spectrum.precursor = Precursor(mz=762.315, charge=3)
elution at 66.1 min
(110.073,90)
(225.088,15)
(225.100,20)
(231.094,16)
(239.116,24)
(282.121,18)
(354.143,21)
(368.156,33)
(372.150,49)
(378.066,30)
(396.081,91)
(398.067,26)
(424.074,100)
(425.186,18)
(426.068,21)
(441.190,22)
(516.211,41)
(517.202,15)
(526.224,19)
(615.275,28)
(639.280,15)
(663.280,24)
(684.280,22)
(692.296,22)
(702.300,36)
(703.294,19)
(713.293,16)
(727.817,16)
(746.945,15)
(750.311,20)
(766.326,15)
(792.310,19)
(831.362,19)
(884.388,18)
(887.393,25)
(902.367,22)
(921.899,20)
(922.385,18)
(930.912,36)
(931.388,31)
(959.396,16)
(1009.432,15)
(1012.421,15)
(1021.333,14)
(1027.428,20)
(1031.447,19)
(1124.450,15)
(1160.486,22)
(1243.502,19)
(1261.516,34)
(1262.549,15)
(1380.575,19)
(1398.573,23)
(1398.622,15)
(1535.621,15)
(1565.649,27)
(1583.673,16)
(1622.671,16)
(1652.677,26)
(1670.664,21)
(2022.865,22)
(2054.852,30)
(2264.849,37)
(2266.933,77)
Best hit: TEHTH(cam)SHHTEEAESVGSHSE
Match confidence: 45%
Other possibilities: TEH(cam)THSHHTEEAESVGSHSE (prob. 10%)
Too few site-determining ions to place the modification firmly.
Precursor neutral mass: 2283.923 Da
Matched peaks (first sequence): 372.150 y3+ +HSE | 516.211 y5+ +GS | 615.275 y6+ +V | 702.300 y7+ +S | 831.362 y8+ +E | 902.367 y9+ +A | 1031.447 y10+ +E | 1160.486 y11+ +E | 1261.516 y12+ +T | 1398.573 y13+ +H | 1535.621 y14+ +H | 1622.671 y15+ +S | 959.396 y17++ +TH(cam) | 2054.852 y18+ +H | 231.094 b2+ +TE | 368.156 b3+ +H | 663.280 b5+ +TH(cam) | 750.311 b6+ +S | 887.393 b7+ +H | 692.296 b11++ | 727.817 b12++ +A | 1583.673 b13+ +E | 1670.664 b14+ +S | 354.143 y3-H2O+ | 884.388 y9-H2O+ | 1243.502 y12-H2O+ | 1380.575 y13-H2O+ | 1565.649 b13-H2O+ | 1652.677 b14-H2O+ | 225.100 internal-SH | 239.116 internal-HT | 282.121 internal-H(cam)S | 110.073 imm. H

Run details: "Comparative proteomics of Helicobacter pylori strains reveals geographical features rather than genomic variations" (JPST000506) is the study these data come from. Conditions of this sample: organism: Helicobacter pylori. Digestion protease: trypsin.